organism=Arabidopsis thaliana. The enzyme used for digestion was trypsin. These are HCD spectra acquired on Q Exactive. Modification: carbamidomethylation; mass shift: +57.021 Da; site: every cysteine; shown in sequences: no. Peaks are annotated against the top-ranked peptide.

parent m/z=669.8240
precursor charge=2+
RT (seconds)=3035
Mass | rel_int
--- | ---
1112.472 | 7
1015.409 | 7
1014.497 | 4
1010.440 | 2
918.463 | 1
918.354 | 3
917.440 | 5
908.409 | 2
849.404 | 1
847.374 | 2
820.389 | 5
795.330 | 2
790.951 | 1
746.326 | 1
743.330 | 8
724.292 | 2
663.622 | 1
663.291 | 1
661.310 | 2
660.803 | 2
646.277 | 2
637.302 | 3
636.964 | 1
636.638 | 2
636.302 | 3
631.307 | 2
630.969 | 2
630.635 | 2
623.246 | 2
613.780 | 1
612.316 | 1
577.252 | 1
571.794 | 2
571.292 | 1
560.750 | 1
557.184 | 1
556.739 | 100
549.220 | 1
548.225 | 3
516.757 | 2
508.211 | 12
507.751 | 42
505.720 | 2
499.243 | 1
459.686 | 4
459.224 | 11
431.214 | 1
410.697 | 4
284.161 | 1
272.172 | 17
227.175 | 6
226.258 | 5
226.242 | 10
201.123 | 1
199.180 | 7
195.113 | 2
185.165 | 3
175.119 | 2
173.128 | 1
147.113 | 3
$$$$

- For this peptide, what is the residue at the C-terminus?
  Residue: arginine (R).

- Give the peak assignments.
  175.119,y1+
195.113,internal PP
199.180,a2+
227.175,b2+
272.172,y2+
410.697,y7-H3PO4++
459.224,y8-H3PO4++
459.686,y7++
507.751,y9-H3PO4++
508.211,y8++
548.225,y9-NH3++
556.739,y9++
577.252,internal PPMNH
661.310,prec-NH3++
820.389,y7-H3PO4+
917.440,y8-H3PO4+
1014.497,y9-H3PO4+
1015.409,y8+
1112.472,y9+

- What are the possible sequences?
  LLPPPMNHS[Phospho]PR
Match probability: 99%
Next best: none close

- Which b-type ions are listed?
  b2.

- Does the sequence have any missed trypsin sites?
  None present.

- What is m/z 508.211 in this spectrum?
  Peak at m/z 508.211, assigned y8++: the last 8 residues (PPMNHSPR), charge 2+.